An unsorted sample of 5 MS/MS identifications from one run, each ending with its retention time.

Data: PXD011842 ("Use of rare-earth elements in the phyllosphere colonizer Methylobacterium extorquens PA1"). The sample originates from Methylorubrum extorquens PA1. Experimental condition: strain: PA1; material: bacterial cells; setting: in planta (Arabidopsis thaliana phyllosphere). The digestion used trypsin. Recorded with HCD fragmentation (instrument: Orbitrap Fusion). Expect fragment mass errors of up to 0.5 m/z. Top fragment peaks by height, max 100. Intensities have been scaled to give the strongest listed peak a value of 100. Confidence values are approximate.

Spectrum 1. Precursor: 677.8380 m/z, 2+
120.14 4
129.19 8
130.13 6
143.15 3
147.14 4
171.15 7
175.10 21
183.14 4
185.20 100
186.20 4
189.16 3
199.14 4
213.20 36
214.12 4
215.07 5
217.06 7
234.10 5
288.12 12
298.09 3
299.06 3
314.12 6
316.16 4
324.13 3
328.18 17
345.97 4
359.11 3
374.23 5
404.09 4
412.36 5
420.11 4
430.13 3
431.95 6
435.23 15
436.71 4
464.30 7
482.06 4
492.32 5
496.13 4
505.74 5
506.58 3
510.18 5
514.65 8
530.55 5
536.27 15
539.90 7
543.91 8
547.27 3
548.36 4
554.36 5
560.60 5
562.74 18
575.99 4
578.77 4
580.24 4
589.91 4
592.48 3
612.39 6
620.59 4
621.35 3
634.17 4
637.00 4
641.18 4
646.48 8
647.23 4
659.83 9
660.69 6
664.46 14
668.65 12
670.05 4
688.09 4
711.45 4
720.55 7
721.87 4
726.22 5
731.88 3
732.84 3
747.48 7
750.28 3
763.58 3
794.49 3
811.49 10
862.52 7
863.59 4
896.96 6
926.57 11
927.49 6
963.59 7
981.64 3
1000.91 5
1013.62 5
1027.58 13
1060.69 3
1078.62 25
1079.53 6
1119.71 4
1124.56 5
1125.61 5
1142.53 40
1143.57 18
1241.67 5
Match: LVDTDM(ox)QTFIR, 0.99
Assignments: 120.14 = imm(F); 175.10 = y1; 185.20 = a2; 213.20 = b2; 288.12 = y2; 328.18 = b3; 435.23 = y3; 536.27 = y4; 562.74 = y9-H2O++; 664.46 = y5; 668.65 = parent-H2O++; 811.49 = y6; 926.57 = y7; 927.49 = y7 isotope; 1027.58 = y8; 1124.56 = y9-H2O; 1142.53 = y9; 1143.57 = y9 isotope; 1241.67 = y10
RT (min): 49.0

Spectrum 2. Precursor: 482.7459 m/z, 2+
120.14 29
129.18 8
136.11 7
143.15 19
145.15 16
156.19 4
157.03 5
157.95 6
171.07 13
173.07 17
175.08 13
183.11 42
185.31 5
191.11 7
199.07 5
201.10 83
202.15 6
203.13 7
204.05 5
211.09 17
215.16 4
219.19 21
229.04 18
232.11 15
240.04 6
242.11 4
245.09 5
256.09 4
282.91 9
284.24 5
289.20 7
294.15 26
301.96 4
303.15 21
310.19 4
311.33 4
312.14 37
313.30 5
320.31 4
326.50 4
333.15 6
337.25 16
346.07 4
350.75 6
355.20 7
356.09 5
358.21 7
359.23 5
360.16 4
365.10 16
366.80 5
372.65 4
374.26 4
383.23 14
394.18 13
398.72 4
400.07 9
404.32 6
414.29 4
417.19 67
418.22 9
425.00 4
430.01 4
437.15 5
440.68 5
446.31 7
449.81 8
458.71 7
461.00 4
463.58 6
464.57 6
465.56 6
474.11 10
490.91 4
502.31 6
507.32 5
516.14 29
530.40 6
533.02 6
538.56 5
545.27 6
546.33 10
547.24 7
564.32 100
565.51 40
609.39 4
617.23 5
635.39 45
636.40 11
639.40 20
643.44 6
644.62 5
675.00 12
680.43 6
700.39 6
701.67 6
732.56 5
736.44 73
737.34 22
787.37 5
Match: EVTAFNAGR, 0.99
Assignments: 120.14 = imm(F); 175.08 = y1; 201.10 = a2; 211.09 = b2-H2O; 229.04 = b2; 232.11 = y2; 282.91 = y5++; 303.15 = y3; 312.14 = b3-H2O; 383.23 = b4-H2O; 417.19 = y4; 564.32 = y5; 565.51 = y5 isotope; 635.39 = y6; 636.40 = y6 isotope; 736.44 = y7; 737.34 = y7 isotope
RT (min): 28.4

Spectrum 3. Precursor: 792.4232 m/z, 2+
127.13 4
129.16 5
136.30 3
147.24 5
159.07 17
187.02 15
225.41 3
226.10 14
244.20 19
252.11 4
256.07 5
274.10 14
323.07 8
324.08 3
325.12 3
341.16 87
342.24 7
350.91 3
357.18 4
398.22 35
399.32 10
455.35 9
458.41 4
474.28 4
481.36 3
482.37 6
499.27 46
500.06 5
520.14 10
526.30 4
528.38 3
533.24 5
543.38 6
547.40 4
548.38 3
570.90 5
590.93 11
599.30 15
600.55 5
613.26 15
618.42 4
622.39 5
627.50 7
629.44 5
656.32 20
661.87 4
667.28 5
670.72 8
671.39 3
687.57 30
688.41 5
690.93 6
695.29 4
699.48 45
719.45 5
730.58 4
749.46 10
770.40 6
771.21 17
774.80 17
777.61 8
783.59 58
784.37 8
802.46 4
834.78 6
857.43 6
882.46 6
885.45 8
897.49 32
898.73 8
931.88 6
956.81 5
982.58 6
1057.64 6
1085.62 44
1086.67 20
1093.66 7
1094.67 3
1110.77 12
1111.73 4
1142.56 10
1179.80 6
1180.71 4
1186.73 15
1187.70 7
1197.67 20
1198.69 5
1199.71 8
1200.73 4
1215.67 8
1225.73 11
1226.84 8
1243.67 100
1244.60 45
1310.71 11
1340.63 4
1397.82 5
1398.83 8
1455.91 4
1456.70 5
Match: SVSLSGRPTAETGPPK, 0.99
Assignments: 129.16 = y1-H2O; 147.24 = y1; 159.07 = a2; 187.02 = b2; 226.10 = y2-H2O; 244.20 = y2; 256.07 = b3-H2O; 274.10 = b3; 341.16 = y3; 398.22 = y4; 399.32 = y4 isotope; 474.28 = b5; 481.36 = y5-H2O; 482.37 = y5-NH3; 499.27 = y5; 599.30 = y12++; 656.32 = y13++; 687.57 = b7; 688.41 = b7 isotope; 699.48 = y7; 783.59 = parent-H2O++; 885.45 = b9; 897.49 = y9; 1057.64 = a11; 1085.62 = b11; 1086.67 = b11 isotope; 1093.66 = y11-NH3; 1094.67 = y11-NH3 isotope; 1110.77 = y11; 1111.73 = y11 isotope; 1186.73 = b12; 1187.70 = b12 isotope; 1197.67 = y12; 1198.69 = y12 isotope; 1215.67 = a13; 1225.73 = b13-H2O; 1226.84 = b13-H2O isotope; 1243.67 = b13; 1244.60 = b13 isotope; 1310.71 = y13; 1340.63 = b14; 1397.82 = y14
RT (min): 26.7

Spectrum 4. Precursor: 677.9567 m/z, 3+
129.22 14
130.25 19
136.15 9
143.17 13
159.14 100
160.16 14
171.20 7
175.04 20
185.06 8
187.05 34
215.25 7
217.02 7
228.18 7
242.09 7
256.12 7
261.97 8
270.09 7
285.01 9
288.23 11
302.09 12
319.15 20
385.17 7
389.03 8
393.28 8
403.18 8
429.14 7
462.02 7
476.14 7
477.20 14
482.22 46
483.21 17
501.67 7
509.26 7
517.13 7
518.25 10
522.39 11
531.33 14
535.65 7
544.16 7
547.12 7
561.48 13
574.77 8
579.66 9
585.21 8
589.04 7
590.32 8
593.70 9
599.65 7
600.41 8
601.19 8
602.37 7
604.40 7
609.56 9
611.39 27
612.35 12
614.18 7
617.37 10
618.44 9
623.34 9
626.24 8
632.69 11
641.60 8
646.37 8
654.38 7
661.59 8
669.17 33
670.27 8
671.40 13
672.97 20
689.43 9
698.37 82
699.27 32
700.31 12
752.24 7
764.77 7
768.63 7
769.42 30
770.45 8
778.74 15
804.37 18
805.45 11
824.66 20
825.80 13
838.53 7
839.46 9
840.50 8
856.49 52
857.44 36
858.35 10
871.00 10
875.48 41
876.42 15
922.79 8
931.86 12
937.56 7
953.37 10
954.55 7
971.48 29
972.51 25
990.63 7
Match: DATDKASDAWDSASEYGSR, 0.99
Assignments: 136.15 = imm(Y); 159.14 = imm(W); 175.04 = y1; 187.05 = b2; 288.23 = b3; 319.15 = y3; 403.18 = b4; 482.22 = y4; 483.21 = y4 isotope; 522.39 = b10-H2O++; 531.33 = b5 or b10++; 589.04 = b11++; 611.39 = y5; 612.35 = y5 isotope; 623.34 = b12-H2O++; 671.40 = b7-H2O; 689.43 = b7; 698.37 = y6; 699.27 = y6 isotope; 769.42 = y7; 770.45 = y7 isotope; 804.37 = b8; 805.45 = b8 isotope; 839.46 = y8-NH3; 856.49 = y8; 875.48 = b9; 876.42 = b9 isotope; 971.48 = y9
RT (min): 46.3

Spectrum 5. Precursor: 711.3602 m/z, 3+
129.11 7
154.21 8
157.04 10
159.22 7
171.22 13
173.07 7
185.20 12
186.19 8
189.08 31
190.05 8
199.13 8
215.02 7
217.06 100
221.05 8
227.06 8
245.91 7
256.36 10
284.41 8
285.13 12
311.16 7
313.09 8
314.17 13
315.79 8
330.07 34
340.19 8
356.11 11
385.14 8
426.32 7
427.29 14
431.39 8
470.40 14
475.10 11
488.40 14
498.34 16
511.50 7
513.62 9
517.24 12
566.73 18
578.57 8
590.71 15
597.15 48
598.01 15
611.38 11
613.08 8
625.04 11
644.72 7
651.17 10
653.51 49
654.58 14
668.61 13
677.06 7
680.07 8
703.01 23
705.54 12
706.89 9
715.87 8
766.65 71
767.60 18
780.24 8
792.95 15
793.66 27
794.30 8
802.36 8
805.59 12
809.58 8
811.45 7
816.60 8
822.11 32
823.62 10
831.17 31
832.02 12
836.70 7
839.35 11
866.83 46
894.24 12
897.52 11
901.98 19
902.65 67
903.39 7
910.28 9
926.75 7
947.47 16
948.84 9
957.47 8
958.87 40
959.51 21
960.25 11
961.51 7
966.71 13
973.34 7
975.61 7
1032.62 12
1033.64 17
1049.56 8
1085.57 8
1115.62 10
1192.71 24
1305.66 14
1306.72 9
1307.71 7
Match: SEIAAELILC(cam)GGTEEQKQR, 0.99
Assignments: 157.04 = y1-H2O; 189.08 = a2; 199.13 = b2-H2O; 217.06 = b2; 285.13 = y2-H2O; 330.07 = b3; 431.39 = y3; 488.40 = y8++; 511.50 = y13+++; 517.24 = y9++; 597.15 = y10++; 653.51 = y11++; 705.54 = parent-H2O+++; 766.65 = y13++; 809.58 = b8-H2O; 822.11 = y14-H2O++; 831.17 = y14++; 866.83 = y15++; 901.98 = y16++; 957.47 = y8-H2O; 958.87 = y17++; 975.61 = y8; 1032.62 = y9; 1192.71 = y10; 1305.66 = y11; 1306.72 = y11 isotope
RT (min): 59.7